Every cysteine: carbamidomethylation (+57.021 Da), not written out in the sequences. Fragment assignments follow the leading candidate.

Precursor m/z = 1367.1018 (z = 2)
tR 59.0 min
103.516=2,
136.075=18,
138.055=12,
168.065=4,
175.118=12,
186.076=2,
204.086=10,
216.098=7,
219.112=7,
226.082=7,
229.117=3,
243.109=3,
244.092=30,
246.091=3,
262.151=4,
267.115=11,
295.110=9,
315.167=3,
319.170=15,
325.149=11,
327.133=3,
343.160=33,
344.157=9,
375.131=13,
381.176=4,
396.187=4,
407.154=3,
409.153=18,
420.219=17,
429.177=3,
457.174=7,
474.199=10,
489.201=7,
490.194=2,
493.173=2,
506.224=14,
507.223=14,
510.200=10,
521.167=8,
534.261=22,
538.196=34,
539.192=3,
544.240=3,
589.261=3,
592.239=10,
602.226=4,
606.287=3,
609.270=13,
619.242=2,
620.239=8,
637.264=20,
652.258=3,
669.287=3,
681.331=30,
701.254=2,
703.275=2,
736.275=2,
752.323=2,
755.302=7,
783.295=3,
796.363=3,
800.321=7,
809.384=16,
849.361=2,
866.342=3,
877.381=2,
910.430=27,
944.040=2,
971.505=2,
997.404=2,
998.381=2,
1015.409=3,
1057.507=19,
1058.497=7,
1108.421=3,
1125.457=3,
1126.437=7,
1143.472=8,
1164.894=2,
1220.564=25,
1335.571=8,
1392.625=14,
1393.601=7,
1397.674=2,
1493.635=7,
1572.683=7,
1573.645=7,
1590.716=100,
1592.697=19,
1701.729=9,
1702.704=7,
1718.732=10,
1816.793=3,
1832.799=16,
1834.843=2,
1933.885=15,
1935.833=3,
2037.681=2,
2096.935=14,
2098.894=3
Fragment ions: y1 +R 175.118; y2 +S 262.151; y3 +G 319.170; y4 +T 420.219; y5 +N 534.261; y6 +F 681.331; y7 +Q 809.384; y8 +T 910.430; y9 +F 1057.507; y10 +Y 1220.564; y12 +GD 1392.625; y14 +PT 1590.716; y16 +NQ 1832.799; y17 +T 1933.885; y18 +Y 2096.935; b2 +YM 295.110; b3 +N 409.153; b4 +E 538.196; b5 +V 637.264; b6 +Y 800.321; b8 +TN 1015.409; b9 +Q 1143.472; y14-H2O 1572.683; y15-NH3 1701.729; b4-NH3 521.167; b5-NH3 620.239; b6-NH3 783.295; b8-H2O 997.404; b8-NH3 998.381; b9-H2O 1125.457; b9-NH3 1126.437; a2 267.115; a4 510.200; a5 609.270; int TN 216.098; int NE-H2O 226.082; int EV 229.117; int NQ 243.109; int NE 244.092; int MN 246.091; int NEV-H2O 325.149; int NEV 343.160; int TNQ 344.157; int MNE 375.131; int MNEV 474.199; int NEVY 506.224; imm Y 136.075
Proposed sequence: YMNEVYTNQPTGDYFTQFNTGSR
Confidence: very high, 99%
Modifications: none
Molecular formula: C120H169N31O41S
Theoretical neutral mass: 2732.1813 Da
Precursor error: +2.8 ppm
Share of listed intensity explained: 74%
Bonds covered: 19 of 22
From protein: RIB43A-like with coiled-coils protein 2 (RIBC2, Q9H4K1)
Residues: 360-382
Organism: Homo sapiens
Observed mass: 2732.189 Da
Order not shown by the fragments: Y1-M2, P10-T11, G12-D13

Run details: In terms of species, the sample is from Homo sapiens. The sample: material: ejaculated spermatozoa. Cleaved with trypsin. The data were collected using HCD fragmentation.